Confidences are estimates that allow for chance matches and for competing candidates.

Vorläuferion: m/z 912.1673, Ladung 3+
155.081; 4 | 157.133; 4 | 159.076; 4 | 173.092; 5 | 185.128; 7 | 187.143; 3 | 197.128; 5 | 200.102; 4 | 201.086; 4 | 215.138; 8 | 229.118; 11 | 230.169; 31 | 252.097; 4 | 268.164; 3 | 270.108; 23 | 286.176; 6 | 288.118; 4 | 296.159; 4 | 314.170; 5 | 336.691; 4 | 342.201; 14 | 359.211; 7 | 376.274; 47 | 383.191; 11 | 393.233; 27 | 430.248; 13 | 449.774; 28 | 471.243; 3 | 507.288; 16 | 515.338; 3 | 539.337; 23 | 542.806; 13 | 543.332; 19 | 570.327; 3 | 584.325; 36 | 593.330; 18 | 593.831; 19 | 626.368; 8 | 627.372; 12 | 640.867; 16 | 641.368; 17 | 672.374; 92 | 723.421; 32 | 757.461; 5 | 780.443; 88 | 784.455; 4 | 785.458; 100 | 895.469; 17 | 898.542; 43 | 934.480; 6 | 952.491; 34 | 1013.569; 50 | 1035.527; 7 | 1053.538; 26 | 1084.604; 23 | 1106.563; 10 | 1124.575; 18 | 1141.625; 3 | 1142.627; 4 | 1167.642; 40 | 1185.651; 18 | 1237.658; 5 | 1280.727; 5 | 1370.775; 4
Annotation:
155.081	internal GP
157.133	internal AL-CO
159.076	internal TG
173.092	internal AT
185.128	internal AL
187.143	internal TL-CO
197.128	internal TL-H2O
200.102	internal AQ
215.138	internal TL
229.118	internal LD
230.169	cleaved tag
268.164	internal ATL-H2O
270.108	internal DGP
286.176	internal ATL
288.118	internal DAT
296.159	internal ALE-H2O
314.170	internal ALE
342.201	internal LLD
359.211	b1
376.274	y1
430.248	b2
471.243	internal ELLD
515.338	a3
539.337	y2
543.332	b3
626.368	y3
672.374	b4
723.421	y4
757.461	a5
780.443	y5
785.458	b5
895.469	y6
898.542	b6
934.480	y7-H2O
952.491	y7
1013.569	b7
1035.527	y8-H2O
1053.538	y8
1084.604	b8
1106.563	y9-H2O
1124.575	y9
1167.642	b9-H2O
1185.651	b9
1237.658	y10
1280.727	b10-H2O
Best hit: (+229.16)-EALELLDATLAQLATGDGPSYK(+229.16) (0.99)
Modifications: a TMT 6/10/11-plex tag on the N-terminus and a TMT 6/10/11-plex tag on K22; Calculated monoisotopic mass: 2733.4842 Da; Error: -1.5 ppm; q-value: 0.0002; Protein match: Cystatin-like protein (Cys, P23779); Residues: 41-62; Residues whose order the peaks leave open: L10-Q12

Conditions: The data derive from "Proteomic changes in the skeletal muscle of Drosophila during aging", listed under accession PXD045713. The sample derives from Drosophila melanogaster. Conditions of this sample: run type: fraction series; strain: w1118; material: thorax (skeletal muscle), male; mixed conditions: age 1 week and 8 weeks; fraction: 2. The digestion used trypsin. Instrument: Orbitrap Fusion, HCD.